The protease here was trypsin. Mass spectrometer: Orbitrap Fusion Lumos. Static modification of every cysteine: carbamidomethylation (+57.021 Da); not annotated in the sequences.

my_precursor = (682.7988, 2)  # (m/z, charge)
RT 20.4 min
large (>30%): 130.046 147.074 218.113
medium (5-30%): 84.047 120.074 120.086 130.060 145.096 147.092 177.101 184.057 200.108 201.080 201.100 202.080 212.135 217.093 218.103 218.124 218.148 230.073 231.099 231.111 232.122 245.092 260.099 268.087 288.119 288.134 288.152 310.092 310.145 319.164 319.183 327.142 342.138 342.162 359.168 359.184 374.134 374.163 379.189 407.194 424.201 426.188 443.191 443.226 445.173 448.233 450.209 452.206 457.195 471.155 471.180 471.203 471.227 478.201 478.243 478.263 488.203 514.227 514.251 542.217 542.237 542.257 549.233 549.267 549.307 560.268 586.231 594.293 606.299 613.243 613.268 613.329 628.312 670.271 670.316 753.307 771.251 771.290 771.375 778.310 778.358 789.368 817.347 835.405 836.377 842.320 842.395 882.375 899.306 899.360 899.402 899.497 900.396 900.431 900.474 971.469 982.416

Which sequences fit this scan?
NDPPM[Oxidation]EAAGFTAQ
Certainty: very high, 99%
Also possible: -

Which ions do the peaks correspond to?
84.047 (immonium E-H2O) | 130.046 (y1-NH3) | 147.074 (y1) | 201.080 (y2-NH3) | 202.080 (a2) | 218.113 (y2) | 230.073 (b2) | 310.092 (b3-NH3) | 310.145 (int. DPP) | 319.164 (y3) | 327.142 (b3) | 374.134 (int. PM[Oxidation]E) | 445.173 (int. PM[Oxidation]EA) | 448.233 (y4-H2O) | 594.293 (y6) | 613.268 (int. PPM[Oxidation]EAA) | 753.307 (b7-H2O) | 771.290 (b7) | 842.320 (b8) | 899.360 (b9) | 982.416 (b10-CH4SO)

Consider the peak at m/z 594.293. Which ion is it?
The peak at m/z 594.293 is y6: the last 6 residues (AGFTAQ), charge 1+.

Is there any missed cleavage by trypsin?
No missed sites.

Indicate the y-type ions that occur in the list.
y1, y2, y3 and y6.